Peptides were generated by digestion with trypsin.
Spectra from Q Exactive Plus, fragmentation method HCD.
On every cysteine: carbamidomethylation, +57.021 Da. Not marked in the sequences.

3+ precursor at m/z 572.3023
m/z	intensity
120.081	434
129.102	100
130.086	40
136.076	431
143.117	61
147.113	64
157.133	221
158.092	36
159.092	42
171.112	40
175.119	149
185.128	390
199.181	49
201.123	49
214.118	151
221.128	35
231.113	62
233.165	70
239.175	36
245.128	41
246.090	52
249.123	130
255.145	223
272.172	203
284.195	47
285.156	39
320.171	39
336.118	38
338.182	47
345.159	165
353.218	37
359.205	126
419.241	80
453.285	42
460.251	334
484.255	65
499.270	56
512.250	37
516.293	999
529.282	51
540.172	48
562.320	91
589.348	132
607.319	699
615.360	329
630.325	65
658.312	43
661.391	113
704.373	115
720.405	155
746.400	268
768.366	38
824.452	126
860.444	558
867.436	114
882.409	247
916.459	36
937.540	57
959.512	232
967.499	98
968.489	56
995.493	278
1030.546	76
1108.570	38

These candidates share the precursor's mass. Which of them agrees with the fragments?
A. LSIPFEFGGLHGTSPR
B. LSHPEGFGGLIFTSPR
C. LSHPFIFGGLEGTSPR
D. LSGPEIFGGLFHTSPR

B, sequence LSHPEGFGGLIFTSPR. The counts of b and y ions that match are 6 for A, 12 for B, 6 for C and 5 for D.

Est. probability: 0.99
What each peak is: [(175.12, "y1 +R"), (272.17, "y2 +P"), (359.21, "y3 +S"), (460.25, "y4 +T"), (607.32, "y5 +F"), (720.41, "y6 +I"), (201.12, "b2 +LS"), (338.18, "b3 +H"), (768.37, "b7"), (882.41, "b9 +GG"), (995.49, "b10 +L"), (1108.57, "b11 +I"), (158.09, "y1-NH3"), (255.15, "y2-NH3"), (320.17, "b3-H2O"), (967.50, "a10"), (284.20, "int. GLI"), (120.08, "imm(F)")]
Looks chimeric with: YTDCLQLYVNSTLK [z=3] - y1 147.11, b4 540.17, y5 562.32, y6 661.39, y7 824.45, y8 937.54